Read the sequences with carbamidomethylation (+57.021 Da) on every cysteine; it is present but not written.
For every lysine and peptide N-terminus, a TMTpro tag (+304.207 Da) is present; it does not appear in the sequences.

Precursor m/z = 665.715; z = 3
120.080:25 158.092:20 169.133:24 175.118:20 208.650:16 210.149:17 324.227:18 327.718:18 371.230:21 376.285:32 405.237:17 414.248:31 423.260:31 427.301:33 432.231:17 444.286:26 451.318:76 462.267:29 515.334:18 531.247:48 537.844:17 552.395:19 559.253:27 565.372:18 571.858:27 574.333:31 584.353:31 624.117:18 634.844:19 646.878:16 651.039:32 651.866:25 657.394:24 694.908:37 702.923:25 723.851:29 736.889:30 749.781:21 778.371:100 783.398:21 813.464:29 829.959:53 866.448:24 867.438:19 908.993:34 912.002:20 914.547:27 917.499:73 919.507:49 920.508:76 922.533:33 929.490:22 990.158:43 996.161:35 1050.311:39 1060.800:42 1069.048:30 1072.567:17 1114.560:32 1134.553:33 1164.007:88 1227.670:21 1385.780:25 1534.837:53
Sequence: RPLPLTFSDTLQFR
Estimated probability: 90%
Molecular formula: C86[13C]7H148N22[15N]2O24 | Calculated monoisotopic mass: 1994.1274 Da | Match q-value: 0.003 | From protein: Unconventional myosin-If (MYO1F, O00160) | Residues: 865-878 | Taxon: Homo sapiens | Order taken from the database: P2-L5, T6-F7, S8-F13
Assignments:
120.08  imm F
158.09  y1-17
175.12  y1
327.72  b3-17(2+)
866.45  y7
1114.56  y9
1534.84  y13

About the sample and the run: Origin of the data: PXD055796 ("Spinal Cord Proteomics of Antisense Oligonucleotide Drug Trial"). Sample: Homo sapiens. The sample: run type: fraction series; material: spinal cord tissue; extract: high-pH reversed-phase peptide fraction; fraction: 28. Digested with trypsin. Acquisition details: instrument Orbitrap Astral, fragmentation HCD.